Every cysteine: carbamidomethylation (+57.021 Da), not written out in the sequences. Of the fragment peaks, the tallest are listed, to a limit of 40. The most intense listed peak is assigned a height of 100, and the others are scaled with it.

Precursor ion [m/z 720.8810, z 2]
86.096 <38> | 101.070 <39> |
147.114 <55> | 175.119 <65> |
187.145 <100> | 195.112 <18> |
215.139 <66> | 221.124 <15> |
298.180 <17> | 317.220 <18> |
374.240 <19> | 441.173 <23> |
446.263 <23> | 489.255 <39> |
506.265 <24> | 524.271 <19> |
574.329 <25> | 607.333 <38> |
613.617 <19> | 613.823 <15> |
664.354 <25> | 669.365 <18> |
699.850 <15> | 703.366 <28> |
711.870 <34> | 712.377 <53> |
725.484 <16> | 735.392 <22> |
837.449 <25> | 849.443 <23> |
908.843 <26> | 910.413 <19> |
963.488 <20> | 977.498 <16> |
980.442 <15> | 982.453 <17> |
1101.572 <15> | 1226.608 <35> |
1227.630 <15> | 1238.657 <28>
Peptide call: NLGFFRNNFGVR
Estimated probability: 0.80
Also possible: TITFQQFQEAVK selected as M+1 (prob. 0.15)
More than one peptide fits the precursor and some of the fragments.
Precursor neutral mass: 1439.747 Da
Peak labels under the best match: {"175.119": "y1", "712.377": "precursor-17^2+", "86.096": "imm(L/I)", "711.870": "precursor-18^2+", "849.443": "b7", "735.392": "b6", "963.488": "b8"}

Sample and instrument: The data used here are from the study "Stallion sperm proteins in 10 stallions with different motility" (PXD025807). Species: Equus caballus. Peptides were produced with trypsin as the protease. Fragmentation used: CID.